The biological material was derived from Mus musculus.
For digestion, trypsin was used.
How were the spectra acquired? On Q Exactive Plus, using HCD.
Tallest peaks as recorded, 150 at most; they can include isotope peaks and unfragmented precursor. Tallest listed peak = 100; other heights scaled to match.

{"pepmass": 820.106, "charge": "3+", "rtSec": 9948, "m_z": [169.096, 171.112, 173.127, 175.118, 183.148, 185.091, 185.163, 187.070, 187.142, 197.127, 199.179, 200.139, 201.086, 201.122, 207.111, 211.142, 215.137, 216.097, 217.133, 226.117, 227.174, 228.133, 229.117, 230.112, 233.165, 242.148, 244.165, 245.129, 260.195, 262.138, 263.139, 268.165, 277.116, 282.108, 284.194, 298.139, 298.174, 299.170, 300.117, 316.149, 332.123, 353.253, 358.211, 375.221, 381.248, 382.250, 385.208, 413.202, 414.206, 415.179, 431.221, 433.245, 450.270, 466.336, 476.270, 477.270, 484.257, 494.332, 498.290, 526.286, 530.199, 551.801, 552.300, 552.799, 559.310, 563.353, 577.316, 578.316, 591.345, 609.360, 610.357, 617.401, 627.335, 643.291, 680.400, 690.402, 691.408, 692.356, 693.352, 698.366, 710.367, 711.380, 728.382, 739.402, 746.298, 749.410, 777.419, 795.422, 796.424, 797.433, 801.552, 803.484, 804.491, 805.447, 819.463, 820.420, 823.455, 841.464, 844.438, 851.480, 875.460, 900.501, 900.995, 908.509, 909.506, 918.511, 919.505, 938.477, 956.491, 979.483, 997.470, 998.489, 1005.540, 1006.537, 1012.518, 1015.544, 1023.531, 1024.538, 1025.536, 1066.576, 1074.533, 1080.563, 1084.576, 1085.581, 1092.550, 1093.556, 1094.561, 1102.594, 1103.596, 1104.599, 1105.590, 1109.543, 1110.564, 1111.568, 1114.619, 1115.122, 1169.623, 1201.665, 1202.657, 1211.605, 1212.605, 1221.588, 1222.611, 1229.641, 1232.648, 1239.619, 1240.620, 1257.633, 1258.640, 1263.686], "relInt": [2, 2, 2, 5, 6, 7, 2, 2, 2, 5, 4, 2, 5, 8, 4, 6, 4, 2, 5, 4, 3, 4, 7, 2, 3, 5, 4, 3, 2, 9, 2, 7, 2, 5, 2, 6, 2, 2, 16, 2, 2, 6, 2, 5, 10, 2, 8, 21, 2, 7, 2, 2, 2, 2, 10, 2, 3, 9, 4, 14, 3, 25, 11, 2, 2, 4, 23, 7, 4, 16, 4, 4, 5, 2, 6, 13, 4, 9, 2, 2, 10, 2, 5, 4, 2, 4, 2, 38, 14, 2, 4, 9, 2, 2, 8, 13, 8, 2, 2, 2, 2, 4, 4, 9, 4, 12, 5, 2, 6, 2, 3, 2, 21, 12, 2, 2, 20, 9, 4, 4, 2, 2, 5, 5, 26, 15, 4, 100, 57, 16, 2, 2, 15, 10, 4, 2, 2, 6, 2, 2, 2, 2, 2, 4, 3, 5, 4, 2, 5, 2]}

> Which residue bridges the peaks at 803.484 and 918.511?
Measured gap 115.027 versus residue mass 115.027: a match to aspartate (D).

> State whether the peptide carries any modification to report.
Negative.

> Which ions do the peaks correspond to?
262.138 -> y2; 375.221 -> y3; 476.270 -> y4; 577.316 -> y5; 690.402 -> y6; 803.484 -> y7; 918.511 -> y8; 1005.540 -> y9; 1102.594 -> y10; 551.801 -> y10^2; 1201.665 -> y11; 211.142 -> b2; 268.165 -> b3; 381.248 -> b4; 494.332 -> b5; 609.360 -> b6; 680.400 -> b7; 795.422 -> b8; 908.509 -> b9; 1023.531 -> b10; 1110.564 -> b11; 1257.633 -> b12; 559.310 -> y5-18; 900.501 -> y8-18; 1084.576 -> y10-18; 591.345 -> b6-18; 1092.550 -> b11-18; 1239.619 -> b12-18; 183.148 -> a2; 353.253 -> a4; 466.336 -> a5; 1229.641 -> p^2; 171.112 -> internal LG; 185.091 -> internal PS; 187.070 -> internal DA; 187.142 -> internal IT-28; 197.127 -> internal VP; 199.179 -> internal IL-28; 201.122 -> internal LD-28; 215.137 -> internal IT; 227.174 -> internal IL; 229.117 -> internal LD; 282.108 -> internal PSD-18; 284.194 -> internal LGI; 298.139 -> internal LDS-18; 300.117 -> internal PSD; 316.149 -> internal LDS; 413.202 -> internal PSDL; 415.179 -> internal LDAD; 526.286 -> internal PSDLI; 627.335 -> internal PSDLIT; 263.139 -> y2 iso1; 382.250 -> b4 iso1; 414.206 -> internal PSDL iso1; 477.270 -> y4 iso1; 552.300 -> y10^2 iso1; 552.799 -> y10^2 iso2; 578.316 -> y5 iso1; 691.408 -> y6 iso1; 796.424 -> b8 iso1; 797.433 -> b8 iso2; 804.491 -> y7 iso1; 909.506 -> b9 iso1; 1006.537 -> y9 iso1; 1024.538 -> b10 iso1; 1025.536 -> b10 iso2; 1085.581 -> y10-18 iso1; 1093.556 -> b11-18 iso1; 1094.561 -> b11-18 iso2; 1103.596 -> y10 iso1; 1104.599 -> y10 iso2; 1111.568 -> b11 iso1; 1240.620 -> b12-18 iso1

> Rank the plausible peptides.
1. PLGILDADLDSFVPSDLITTIDK (0.99)

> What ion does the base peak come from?
The peak at m/z 1102.594 belongs to y10, i.e. the last 10 residues (PSDLITTIDK), charge 1+.

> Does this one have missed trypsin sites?
It has none.